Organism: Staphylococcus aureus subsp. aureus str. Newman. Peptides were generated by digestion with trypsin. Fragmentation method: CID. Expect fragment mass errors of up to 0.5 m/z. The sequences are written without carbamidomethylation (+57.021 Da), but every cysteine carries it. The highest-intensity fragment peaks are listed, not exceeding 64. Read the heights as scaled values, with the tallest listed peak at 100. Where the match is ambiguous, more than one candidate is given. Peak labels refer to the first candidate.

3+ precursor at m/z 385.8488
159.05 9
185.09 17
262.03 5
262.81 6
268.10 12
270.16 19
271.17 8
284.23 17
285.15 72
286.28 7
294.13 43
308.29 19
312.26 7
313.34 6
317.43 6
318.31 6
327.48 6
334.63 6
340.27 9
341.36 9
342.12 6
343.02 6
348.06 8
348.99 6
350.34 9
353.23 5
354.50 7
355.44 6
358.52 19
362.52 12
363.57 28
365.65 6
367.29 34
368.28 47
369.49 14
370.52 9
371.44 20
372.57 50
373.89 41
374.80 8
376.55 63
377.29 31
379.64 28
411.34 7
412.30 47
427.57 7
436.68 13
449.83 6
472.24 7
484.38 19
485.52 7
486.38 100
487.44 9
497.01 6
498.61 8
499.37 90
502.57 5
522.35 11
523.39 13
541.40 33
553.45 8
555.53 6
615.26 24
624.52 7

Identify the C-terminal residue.
It is arginine (R).

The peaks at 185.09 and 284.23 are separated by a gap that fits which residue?
A difference of 99.14 is observed; it matches valine (V), residue mass 99.07.

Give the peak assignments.
185.09 is y1; 284.23 is y2; 308.29 is b5++; 372.57 is b6++; 412.30 is y3; 436.68 is b7++; 484.38 is b4; 485.52 is b4 isotope; 486.38 is b8++; 541.40 is y4; 615.26 is b5

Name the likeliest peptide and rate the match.
DR(+10.01)DSMEQVR(+10.01) [0.95]

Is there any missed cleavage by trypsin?
There are none.

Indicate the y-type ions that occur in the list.
y1, y2, y3 and y4.

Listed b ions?
b4, b5, b6, b7 and b8.

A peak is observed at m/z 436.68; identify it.
For m/z 436.68, the assignment is b7++: the first 7 residues (DRDSMEQ), charge 2+.